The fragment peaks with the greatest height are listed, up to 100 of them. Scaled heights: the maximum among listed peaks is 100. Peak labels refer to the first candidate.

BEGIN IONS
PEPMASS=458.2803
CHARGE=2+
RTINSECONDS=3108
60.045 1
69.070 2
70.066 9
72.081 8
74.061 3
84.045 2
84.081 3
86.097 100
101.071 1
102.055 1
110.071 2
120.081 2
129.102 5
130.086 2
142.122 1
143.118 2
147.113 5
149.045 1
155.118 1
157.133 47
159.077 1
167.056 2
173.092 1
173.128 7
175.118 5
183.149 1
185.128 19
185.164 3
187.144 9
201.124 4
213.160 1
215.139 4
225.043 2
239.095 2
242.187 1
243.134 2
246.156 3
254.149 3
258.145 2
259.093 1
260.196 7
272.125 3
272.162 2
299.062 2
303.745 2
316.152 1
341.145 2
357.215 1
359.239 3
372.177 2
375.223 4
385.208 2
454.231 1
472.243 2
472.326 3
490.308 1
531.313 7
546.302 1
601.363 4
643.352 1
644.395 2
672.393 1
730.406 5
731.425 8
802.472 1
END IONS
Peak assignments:
y1 +K	147.113
y2 +L	260.196
y3 +D	375.223
y5 +GV	531.313
y6 +L	644.395
y7 +S	731.425
y8 +A	802.472
b2 +LA	185.128
b3 +S	272.162
y1-H2O	129.102
y1-NH3	130.086
y2-H2O	242.187
y3-H2O	357.215
b3-H2O	254.149
a2	157.133
internal AS	159.077
internal SL-CO	173.128
internal SL	201.124
internal SLG	258.145
internal GVD	272.125
internal LGVD	385.208
Imm-S	60.045
Imm-V	72.081
Imm-K-NH3	84.081
Imm-L/I	86.097
Candidates, best first:
1) LASLGVDLK, probability 0.99
Mods: none
Calculated monoisotopic mass: 914.5437 Da
Precursor mass error: +2.6 ppm
Explained intensity: 71%
Observed mass: 914.546 Da

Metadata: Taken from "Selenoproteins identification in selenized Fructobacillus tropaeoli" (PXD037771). Source species: Fructobacillus tropaeoli. Recorded for this sample: strain: CRL 2034; material: cell-free extract; medium: MRSf; time: 24 h growth; extract: size-exclusion chromatography selenium peak fraction, trypsin digest. The digestion used trypsin. The instrument in this experiment was Q Exactive HF; ions were fragmented by HCD.